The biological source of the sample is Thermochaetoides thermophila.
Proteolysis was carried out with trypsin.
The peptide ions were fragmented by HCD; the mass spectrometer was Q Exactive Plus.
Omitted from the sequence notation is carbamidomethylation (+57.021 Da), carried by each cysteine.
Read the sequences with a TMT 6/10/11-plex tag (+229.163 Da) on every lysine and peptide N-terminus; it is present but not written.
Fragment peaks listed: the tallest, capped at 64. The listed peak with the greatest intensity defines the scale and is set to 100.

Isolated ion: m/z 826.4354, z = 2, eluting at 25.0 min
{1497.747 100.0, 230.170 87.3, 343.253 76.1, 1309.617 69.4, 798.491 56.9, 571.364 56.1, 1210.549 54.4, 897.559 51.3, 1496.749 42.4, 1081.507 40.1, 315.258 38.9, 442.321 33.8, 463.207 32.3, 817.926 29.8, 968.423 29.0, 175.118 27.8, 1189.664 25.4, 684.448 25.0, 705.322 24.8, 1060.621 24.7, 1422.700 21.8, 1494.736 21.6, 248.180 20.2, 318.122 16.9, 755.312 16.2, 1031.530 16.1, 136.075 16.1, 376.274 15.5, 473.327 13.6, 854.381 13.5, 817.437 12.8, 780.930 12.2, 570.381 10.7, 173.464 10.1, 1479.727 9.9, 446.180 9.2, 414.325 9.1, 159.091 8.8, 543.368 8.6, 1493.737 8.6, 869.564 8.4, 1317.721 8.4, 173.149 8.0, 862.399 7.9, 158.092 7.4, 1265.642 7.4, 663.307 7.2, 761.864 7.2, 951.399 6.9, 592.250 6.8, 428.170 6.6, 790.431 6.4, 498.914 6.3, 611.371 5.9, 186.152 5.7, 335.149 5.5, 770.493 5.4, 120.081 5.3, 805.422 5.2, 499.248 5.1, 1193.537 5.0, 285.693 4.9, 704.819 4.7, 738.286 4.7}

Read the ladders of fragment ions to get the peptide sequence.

From precursor m/z 826.4354 and charge 2+, the neutral mass comes to 1650.856 Da.

y ladder (C-terminus first), start = water + proton (19.018):
y1 175.118: +156.100 = R
y2 335.149: +160.031 = C(+57.02)
y3 463.207: +128.058 = Q
y4 592.250: +129.043 = E
y5 755.312: +163.062 = Y
y6 854.381: +99.069 = V
y7 968.423: +114.042 = N
y8 1081.507: +113.084 = L/I
y9 1210.549: +129.042 = E
y10 1309.617: +99.068 = V
Last y ion to whole peptide (MH+): 342.25 = L/I with the terminal +229.16

b series, N-terminal end first, starting from the mass of a proton (1.007):
b1 343.253: +342.246 = L/I with the terminal +229.16
b2 442.321: +99.068 = V
b3 571.364: +129.043 = E
b4 684.448: +113.084 = L/I
b5 798.491: +114.043 = N
b6 897.559: +99.068 = V
b7 1060.621: +163.062 = Y
b8 1189.664: +129.043 = E
b9 1317.721: +128.057 = Q
Delta mass, final b ion to full peptide (MH+ minus water): 316.13 = a mass that would fit C(+57.02) + R

It matches LVELNVYEQCR, which is 1650.860 Da by calculation. The masses do not tell L from I, so that choice is not read from the ladders.

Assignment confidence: confident, 99%
Peak assignments: 136.075 = immonium Y, 158.092 = y1-NH3, 175.118 = y1, 230.170 = whole tag, 315.258 = a1, 318.122 = y2-NH3, 335.149 = y2, 343.253 = b1, 414.325 = a2, 442.321 = b2, 446.180 = y3-NH3, 463.207 = y3, 543.368 = a3, 571.364 = b3, 592.250 = y4, 684.448 = b4, 738.286 = y5-NH3, 755.312 = y5, 770.493 = a5, 798.491 = b5, 817.437 = prec-H2O(2+), 817.926 = prec-NH3(2+), 854.381 = y6, 869.564 = a6, 897.559 = b6, 951.399 = y7-NH3, 968.423 = y7, 1060.621 = b7, 1081.507 = y8, 1189.664 = b8, 1210.549 = y9, 1309.617 = y10, 1317.721 = b9